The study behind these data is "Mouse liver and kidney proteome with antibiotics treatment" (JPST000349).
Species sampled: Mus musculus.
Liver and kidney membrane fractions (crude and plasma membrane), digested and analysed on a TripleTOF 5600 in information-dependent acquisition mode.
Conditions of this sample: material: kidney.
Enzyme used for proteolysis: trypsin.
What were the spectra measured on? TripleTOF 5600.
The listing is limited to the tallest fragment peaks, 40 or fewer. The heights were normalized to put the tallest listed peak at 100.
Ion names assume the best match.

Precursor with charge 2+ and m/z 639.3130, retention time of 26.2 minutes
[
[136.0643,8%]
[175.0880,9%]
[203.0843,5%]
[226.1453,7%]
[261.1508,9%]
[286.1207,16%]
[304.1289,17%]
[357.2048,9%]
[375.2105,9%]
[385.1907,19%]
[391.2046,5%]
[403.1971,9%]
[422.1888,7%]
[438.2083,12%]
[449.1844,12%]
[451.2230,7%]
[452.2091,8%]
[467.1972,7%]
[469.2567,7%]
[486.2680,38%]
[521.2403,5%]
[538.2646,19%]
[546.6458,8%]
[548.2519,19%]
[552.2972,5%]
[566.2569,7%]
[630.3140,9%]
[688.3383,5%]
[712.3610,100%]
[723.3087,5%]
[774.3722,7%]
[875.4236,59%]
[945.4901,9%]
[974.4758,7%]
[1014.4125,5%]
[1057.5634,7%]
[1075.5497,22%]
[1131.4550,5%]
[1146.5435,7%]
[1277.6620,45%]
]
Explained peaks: 261.1508: y2 +NK, 486.2680: y4 +PQ, 712.3610: y6 +PE, 875.4236: y7 +Y, 438.2083: y7^2+, 974.4758: y8 +V, 1075.5497: y9 +T, 538.2646: y9^2+, 203.0843: b2 +MA, 304.1289: b3 +T, 403.1971: b4 +V, 566.2569: b5 +Y, 286.1207: b3-H2O, 385.1907: b4-H2O, 548.2519: b5-H2O, 175.0880: a2, 630.3140: precursor-H2O^2+, 452.2091: internal PEPQ
Sequence: MATVYPEPQNK (99%)
Calculated monoisotopic mass: 1276.6122 Da
Intensity explained: 67%
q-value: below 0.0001
Organism: Mus musculus
Residues whose order the peaks leave open: M1-A2, P6-E7, P8-Q9, N10-K11